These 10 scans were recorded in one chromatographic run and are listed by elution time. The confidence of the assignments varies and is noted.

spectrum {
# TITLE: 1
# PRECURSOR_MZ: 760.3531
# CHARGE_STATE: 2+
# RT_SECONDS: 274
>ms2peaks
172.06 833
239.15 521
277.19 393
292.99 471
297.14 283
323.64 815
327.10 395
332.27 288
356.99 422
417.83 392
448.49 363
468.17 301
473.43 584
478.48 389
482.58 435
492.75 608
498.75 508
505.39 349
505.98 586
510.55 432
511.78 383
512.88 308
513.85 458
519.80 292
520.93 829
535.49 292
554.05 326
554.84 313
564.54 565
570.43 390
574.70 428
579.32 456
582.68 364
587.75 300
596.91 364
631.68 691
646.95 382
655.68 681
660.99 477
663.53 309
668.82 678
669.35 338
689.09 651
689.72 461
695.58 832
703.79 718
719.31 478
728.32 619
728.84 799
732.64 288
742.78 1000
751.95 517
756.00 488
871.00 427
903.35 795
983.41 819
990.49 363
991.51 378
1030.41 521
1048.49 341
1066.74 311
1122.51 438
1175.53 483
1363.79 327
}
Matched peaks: 903.35 y9; 990.49 y10 +S; 1175.53 y13 +GAG; 703.79 y16 2+ +GSS; 473.43 b6; 327.10 b4-H2O
Best match: IGSSGAGSGSGTAHAM[+15.9949]R
ID confidence: good, 90%
Other possibilities: -
PTMs: oxidation on M16
Intensity explained: 11%
Bond coverage: 5 of 16
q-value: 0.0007
Precursor neutral mass: 1518.692 Da

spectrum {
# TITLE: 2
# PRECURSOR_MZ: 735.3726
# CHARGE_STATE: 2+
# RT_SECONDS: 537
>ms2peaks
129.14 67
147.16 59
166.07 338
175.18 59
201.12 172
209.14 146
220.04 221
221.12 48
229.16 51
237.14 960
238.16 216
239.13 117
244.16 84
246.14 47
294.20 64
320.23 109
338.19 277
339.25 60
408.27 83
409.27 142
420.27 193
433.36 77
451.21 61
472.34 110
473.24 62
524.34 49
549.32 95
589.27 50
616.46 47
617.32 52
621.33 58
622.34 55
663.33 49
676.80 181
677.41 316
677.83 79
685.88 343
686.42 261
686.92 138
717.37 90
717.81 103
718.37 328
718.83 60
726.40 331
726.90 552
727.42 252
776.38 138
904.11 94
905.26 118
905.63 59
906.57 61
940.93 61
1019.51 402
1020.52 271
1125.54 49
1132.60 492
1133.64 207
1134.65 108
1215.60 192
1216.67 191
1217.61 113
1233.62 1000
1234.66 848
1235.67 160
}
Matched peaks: 175.18 y1 +R; 420.27 y4 +GST; 549.32 y5 +E; 776.38 y7 +NL; 1019.51 y9 +NE; 1132.60 y10 +I; 1233.62 y11 +T; 617.32 y11 2+; 685.88 y12 2+ +H; 237.14 b2 +VH; 338.19 b3 +T; 451.21 b4 +I; 1215.60 y11-H2O; 676.80 y12-H2O 2+; 320.23 b3-H2O; 433.36 b4-H2O; 209.14 a2; 726.40 prec-H2O 2+; 1020.52 y9 iso1; 1133.64 y10 iso1; 1234.66 y11 iso1
Best match: VHTINENLEGSTR
ID confidence: firm, 99%
Other possibilities: -
PTMs: none
Intensity explained: 54%
Bond coverage: 8 of 12
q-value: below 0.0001
Precursor neutral mass: 1468.731 Da

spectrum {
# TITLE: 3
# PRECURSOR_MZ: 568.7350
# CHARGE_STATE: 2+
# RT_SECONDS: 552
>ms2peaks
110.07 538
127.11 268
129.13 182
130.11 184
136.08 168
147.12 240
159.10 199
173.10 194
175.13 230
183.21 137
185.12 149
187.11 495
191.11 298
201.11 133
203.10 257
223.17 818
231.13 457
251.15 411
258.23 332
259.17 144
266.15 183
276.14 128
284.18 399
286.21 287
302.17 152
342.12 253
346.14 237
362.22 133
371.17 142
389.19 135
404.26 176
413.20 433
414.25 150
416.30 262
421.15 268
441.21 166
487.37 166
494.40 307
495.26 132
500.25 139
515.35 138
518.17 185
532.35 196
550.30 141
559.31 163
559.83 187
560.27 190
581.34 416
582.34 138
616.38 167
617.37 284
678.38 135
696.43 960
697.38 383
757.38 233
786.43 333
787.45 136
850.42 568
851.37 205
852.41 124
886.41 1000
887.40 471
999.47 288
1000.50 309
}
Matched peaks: 191.11 y2 +DG; 421.15 y4 +TE; 203.10 b2 +SD; 389.19 b4 +GE; 518.17 b5 +E; 617.37 b6 +V; 173.10 y2-H2O; 302.17 y3-H2O; 185.12 b2-H2O; 371.17 b4-H2O; 500.25 b5-H2O; 175.13 a2; 559.83 prec-H2O 2+
Best match: SDGEEVVTEDG
ID confidence: good, 90%
Other possibilities: -
PTMs: none
Intensity explained: 15%
Bond coverage: 6 of 10
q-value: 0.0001
Precursor neutral mass: 1135.455 Da

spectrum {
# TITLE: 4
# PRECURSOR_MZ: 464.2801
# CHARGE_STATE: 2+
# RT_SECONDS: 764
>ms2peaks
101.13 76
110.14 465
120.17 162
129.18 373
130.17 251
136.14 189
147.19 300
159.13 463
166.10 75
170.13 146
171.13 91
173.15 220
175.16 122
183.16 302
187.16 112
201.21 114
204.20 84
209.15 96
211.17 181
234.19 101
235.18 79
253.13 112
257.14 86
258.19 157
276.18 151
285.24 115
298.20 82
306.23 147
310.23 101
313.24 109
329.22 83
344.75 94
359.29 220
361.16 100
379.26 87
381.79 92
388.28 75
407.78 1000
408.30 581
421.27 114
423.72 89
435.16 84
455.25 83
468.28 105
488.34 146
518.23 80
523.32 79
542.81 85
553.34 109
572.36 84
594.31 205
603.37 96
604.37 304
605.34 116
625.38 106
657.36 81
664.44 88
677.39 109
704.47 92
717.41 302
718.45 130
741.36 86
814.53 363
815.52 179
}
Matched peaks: 147.19 y1 +K; 234.19 y2 +S; 604.37 y5 +EQI; 717.41 y6 +I; 359.29 y6 2+; 814.53 y7 +P; 407.78 y7 2+; 211.17 b2 +IP; 129.18 y1-H2O; 329.22 y3-H2O; 306.23 b3-H2O; 677.39 b6-NH3; 183.16 a2; 455.25 prec-H2O 2+; 605.34 y5 iso1; 718.45 y6 iso1; 815.52 y7 iso1
Best match: IPIEQISK
ID confidence: firm, 99%
Other possibilities: -
PTMs: none
Intensity explained: 40%
Bond coverage: 5 of 7
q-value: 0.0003
Precursor neutral mass: 926.546 Da

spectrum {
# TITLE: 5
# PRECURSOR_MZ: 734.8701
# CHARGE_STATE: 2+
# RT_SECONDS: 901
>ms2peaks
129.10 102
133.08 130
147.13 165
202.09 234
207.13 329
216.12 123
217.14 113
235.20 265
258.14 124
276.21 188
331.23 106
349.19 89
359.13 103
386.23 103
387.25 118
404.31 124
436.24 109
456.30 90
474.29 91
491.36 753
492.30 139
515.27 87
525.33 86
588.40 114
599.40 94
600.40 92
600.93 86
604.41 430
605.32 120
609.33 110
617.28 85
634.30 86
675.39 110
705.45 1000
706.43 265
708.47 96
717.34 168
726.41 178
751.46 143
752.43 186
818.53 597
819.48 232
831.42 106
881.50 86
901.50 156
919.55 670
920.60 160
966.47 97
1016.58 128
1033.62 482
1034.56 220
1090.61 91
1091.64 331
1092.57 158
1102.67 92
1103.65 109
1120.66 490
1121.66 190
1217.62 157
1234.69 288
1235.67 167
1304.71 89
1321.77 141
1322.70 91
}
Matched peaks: 147.13 y1 +K; 276.21 y2 +E; 404.31 y3 +Q; 491.36 y4 +S; 604.41 y5 +L; 705.45 y6 +T; 818.53 y7 +L; 919.55 y8 +T; 1033.62 y9 +N; 1120.66 y10 +S; 1234.69 y11 +N; 1321.77 y12 +S; 235.20 b2 +FS; 349.19 b3 +N; 436.24 b4 +S; 129.10 y1-H2O; 386.23 y3-H2O; 387.25 y3-NH3; 474.29 y4-NH3; 1016.58 y9-NH3; 1102.67 y10-H2O; 1103.65 y10-NH3; 1217.62 y11-NH3; 331.23 b3-H2O; 634.30 b6-NH3; 207.13 a2; 1304.71 b12-H2O or y12-NH3; 492.30 y4 iso1; 605.32 y5 iso1; 706.43 y6 iso1; 819.48 y7 iso1; 920.60 y8 iso1; 1034.56 y9 iso1; 1121.66 y10 iso1; 1235.67 y11 iso1
Best match: FSNSNTLTLSQEK
ID confidence: firm, 99%
Other possibilities: -
PTMs: none
Intensity explained: 71%
Bond coverage: 12 of 12
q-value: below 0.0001
Precursor neutral mass: 1467.726 Da

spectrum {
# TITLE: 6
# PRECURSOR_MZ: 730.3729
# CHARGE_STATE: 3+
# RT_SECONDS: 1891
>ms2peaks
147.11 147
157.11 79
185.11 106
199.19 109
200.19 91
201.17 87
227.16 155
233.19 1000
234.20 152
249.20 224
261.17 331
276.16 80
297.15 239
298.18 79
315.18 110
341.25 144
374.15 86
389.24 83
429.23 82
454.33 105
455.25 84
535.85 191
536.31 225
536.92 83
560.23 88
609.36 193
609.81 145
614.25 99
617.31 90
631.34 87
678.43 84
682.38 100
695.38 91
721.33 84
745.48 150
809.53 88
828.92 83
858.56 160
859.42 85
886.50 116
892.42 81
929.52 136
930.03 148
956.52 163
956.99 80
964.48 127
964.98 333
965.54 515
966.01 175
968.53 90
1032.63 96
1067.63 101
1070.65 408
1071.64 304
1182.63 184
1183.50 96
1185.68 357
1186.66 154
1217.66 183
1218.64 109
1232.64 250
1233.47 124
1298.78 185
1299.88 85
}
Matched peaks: 147.11 y1 +K; 276.16 y2 +E; 389.24 y3 +L; 617.31 y5 +LD; 745.48 y6 +K; 858.56 y7 +I; 1070.65 y9 +PD; 535.85 y9 2+; 1185.68 y10 +D; 1298.78 y11 +I; 828.92 y14 2+ +NNE; 929.52 y16 2+ +SD; 964.98 y17 2+ +A; 261.17 b2 +FI; 560.23 b10 2+; 631.34 b6-NH3; 233.19 a2; 859.42 y7 iso1; 1071.64 y9 iso1; 1186.66 y10 iso1; 1299.88 y11 iso1
Best match: FIASDNNEIDPDIKLDLEK
ID confidence: firm, 99%
Other possibilities: -
PTMs: none
Intensity explained: 44%
Bond coverage: 12 of 18
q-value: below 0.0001
Precursor neutral mass: 2188.097 Da

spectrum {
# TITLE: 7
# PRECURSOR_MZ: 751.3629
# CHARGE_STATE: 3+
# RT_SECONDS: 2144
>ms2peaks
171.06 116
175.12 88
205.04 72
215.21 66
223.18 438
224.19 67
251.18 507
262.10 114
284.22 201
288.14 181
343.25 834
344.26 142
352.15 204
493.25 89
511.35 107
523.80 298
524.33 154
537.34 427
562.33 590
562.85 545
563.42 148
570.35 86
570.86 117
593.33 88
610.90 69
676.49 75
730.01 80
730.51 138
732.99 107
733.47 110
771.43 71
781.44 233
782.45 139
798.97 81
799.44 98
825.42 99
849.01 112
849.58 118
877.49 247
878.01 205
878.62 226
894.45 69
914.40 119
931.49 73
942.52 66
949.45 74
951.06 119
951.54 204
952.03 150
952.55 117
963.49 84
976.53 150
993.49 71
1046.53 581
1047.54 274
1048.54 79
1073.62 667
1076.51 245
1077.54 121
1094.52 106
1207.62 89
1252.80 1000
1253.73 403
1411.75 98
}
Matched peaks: 175.12 y1 +R; 343.25 y3 +PA; 562.33 y10 2+; 676.49 y12 2+ +ID; 732.99 y13 2+ +I; 849.01 y15 2+ +TM; 877.49 y16 2+ +G; 951.06 y17 2+ +F; 205.04 b2 +M[+15.9949]G; 352.15 b3 +M[+15.9949]; 825.42 y7-NH3; 610.90 y11-H2O 2+
Best match: M[+15.9949]GM[+15.9949]FGTMIIDPAIRPMDPAR
ID confidence: good, 90%
Other possibilities: -
PTMs: oxidation on M1 and oxidation on M3
Intensity explained: 20%
Bond coverage: 9 of 19
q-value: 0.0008
Precursor neutral mass: 2251.067 Da

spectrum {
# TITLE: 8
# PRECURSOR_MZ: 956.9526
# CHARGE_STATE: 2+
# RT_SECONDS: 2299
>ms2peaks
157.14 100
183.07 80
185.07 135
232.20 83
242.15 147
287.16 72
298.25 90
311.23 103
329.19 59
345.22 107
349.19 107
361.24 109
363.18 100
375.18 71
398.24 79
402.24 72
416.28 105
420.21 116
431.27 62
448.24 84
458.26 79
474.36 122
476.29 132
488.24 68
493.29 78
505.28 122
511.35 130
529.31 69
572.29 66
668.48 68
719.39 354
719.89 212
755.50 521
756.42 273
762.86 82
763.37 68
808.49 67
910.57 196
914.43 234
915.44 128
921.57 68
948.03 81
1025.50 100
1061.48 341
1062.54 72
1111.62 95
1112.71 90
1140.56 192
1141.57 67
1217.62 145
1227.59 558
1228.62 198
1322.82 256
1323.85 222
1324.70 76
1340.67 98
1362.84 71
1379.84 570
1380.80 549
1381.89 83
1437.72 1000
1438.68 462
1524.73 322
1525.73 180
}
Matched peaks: 232.20 y2 +GR; 345.22 y3 +I; 474.36 y4 +E; 910.57 y8; 1025.50 y9 +D; 1140.56 y10 +D; 1227.59 y11 +S; 1340.67 y12 +I; 1437.72 y13 +P; 1524.73 y14 +S; 762.86 y14 2+; 921.57 y17 2+ +LGF; 185.07 b2 +AL; 242.15 b3 +G; 476.29 b5 +FS; 1324.70 b13; 572.29 y5-NH3; 458.26 b5-H2O; 668.48 b7-H2O; 755.50 b8-H2O; 361.24 a4; 448.24 a5; 157.14 y1-H2O or a2; 719.39 y13 2+ or y6-NH3; 948.03 prec-H2O 2+; 756.42 b8-H2O iso1; 1141.57 y10 iso1; 1228.62 y11 iso1; 1438.68 y13 iso1; 1525.73 y14 iso1
Best match: ALGFSPISDDSSFDEIGR
ID confidence: firm, 99%
Other possibilities: -
PTMs: none
Intensity explained: 56%
Bond coverage: 14 of 17
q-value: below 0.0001
Precursor neutral mass: 1911.891 Da

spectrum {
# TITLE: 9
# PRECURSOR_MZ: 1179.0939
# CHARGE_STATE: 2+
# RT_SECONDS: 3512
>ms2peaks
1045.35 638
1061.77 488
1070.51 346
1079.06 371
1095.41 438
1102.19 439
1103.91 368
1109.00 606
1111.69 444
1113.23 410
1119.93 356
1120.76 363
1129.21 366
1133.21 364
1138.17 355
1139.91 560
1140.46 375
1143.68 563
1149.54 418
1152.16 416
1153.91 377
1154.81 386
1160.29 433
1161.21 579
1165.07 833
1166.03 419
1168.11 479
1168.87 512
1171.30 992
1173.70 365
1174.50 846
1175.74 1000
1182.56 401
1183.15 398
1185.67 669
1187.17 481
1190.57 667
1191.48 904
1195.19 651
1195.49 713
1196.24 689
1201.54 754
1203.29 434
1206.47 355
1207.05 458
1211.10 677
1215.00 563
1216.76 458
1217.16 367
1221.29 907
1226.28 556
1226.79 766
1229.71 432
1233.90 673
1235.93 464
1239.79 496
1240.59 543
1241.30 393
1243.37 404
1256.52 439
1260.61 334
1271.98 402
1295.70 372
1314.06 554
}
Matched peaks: none made
Best match: TISAISSTLAMMGYEVDAQAGLK
ID confidence: tentative, 55%
Other possibilities: -
Precursor neutral mass: 2356.173 Da

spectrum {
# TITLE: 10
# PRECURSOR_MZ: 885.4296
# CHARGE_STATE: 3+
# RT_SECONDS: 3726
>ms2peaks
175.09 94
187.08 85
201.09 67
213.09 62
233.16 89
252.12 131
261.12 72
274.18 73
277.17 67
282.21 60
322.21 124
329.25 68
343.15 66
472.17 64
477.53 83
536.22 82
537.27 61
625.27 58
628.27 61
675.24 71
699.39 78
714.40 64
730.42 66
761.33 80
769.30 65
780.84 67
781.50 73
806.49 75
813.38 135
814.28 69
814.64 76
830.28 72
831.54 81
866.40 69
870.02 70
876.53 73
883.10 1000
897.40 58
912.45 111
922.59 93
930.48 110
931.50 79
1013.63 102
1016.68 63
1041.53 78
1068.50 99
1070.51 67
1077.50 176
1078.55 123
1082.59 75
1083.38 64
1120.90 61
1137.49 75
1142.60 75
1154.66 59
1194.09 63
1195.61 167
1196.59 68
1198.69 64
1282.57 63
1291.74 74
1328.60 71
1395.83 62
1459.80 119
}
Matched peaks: 714.40 y6; 930.48 y8 +SE; 1077.50 y9 +F; 1291.74 y11 +TI; 1459.80 y13 +PA; 730.42 y13 2+; 1068.50 y19 2+; 806.49 b8; 477.53 b9 2+ +F; 1082.59 b10 +E; 1195.61 b11 +L; 1154.66 b21 2+; 912.45 y8-H2O; 675.24 b7-H2O; 931.50 y8 iso1; 1078.55 y9 iso1; 1196.59 b11 iso1
Best match: QGGEFSSLFELPATIFSEGM[+15.9949]YTVK
ID confidence: good, 90%
Other possibilities: -
PTMs: oxidation on M20
Intensity explained: 27%
Bond coverage: 10 of 23
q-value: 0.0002
Precursor neutral mass: 2653.267 Da

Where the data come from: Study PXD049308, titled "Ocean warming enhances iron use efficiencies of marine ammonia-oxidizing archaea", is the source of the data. The sample material stems from Nitrosopumilus maritimus SCM1. The study asks how growth temperature and iron availability interact to shape iron requirements and iron use efficiency in the marine ammonia-oxidizing archaeon Nitrosopumilus maritimus SCM1. Cultures were grown at 23, 27 and 32 °C under low-iron (250 nM) and high-iron (1.25 µM) conditions, and whole-cell proteomes were compared. Sample details: strain: SCM1; material: whole cells; medium: trace metal clean medium with 1 mM ammonia. The digest was prepared with trypsin. Instrument of acquisition: Orbitrap Fusion. MS2 resolution: low (0.5 m/z tolerance).